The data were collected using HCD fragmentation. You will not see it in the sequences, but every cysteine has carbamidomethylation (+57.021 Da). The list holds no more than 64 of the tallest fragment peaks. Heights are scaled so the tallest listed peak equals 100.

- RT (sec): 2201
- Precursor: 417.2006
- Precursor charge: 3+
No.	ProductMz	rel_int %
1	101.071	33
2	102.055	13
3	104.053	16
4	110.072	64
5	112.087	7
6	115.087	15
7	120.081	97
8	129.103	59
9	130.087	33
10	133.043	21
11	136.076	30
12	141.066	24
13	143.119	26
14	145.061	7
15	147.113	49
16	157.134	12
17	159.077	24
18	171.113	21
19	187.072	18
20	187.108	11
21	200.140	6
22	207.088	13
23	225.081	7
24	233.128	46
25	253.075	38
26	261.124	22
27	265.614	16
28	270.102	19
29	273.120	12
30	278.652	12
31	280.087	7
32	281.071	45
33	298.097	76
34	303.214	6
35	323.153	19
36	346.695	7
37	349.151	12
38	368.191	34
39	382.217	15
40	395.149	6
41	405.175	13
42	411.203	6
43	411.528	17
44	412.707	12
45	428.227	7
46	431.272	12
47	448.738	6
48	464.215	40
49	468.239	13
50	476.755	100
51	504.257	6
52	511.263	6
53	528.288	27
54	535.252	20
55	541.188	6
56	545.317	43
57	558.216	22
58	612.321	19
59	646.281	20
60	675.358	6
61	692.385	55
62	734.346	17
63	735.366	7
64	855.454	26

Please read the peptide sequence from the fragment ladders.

A precursor at m/z 417.2006 with charge 3+ means a neutral mass of 1248.580 Da.

y-ion series, C-terminus onward, starting at 19.018 (water plus a proton):
y1 147.113: +128.095 = K
y2 303.214: +156.101 = R
y3 431.272: +128.058 = Q
y4 545.317: +114.045 = N
y5 692.385: +147.068 = F
y6 855.454: +163.069 = Y
The gap from the last y ion to the whole peptide (MH+) is 394.13, which corresponds to a gap (residues unknown)

b series, reading in from the N-terminus, initial value a proton (1.007):
b2 298.097: +297.090 = a gap that fits C(+57.02) + H (order open)
b3 395.149: +97.052 = P
b4 558.216: +163.067 = Y

Together the steps give {297.090}PYFNQRK, with each open stretch written as its mass.

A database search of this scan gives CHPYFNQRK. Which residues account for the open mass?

297.090: C(+57.02)H, 297.090 by calculation
Peptide mass: 1248.582 Da (calculated).

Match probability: 99%
Fragment annotation: 101.071 = Imm-Q, 110.072 = Imm-H, 112.087 = Imm-R-NH3, 120.081 = Imm-F, 129.103 = y1-H2O, 130.087 = y1-NH3, 133.043 = a1, 136.076 = Imm-Y, 147.113 = y1, 233.128 = PY-CO internal, 261.124 = PY internal, 270.102 = a2, 280.087 = b2-H2O, 298.097 = b2, 303.214 = y2, 346.695 = y5^2, 395.149 = b3, 411.203 = parent-H2O^3, 411.528 = parent-NH3^3, 428.227 = y6^2, 431.272 = y3, 468.239 = y7-NH3^2, 476.755 = y7^2, 528.288 = y4-NH3, 545.317 = y4, 558.216 = b4, 675.358 = y5-NH3, 692.385 = y5, 855.454 = y6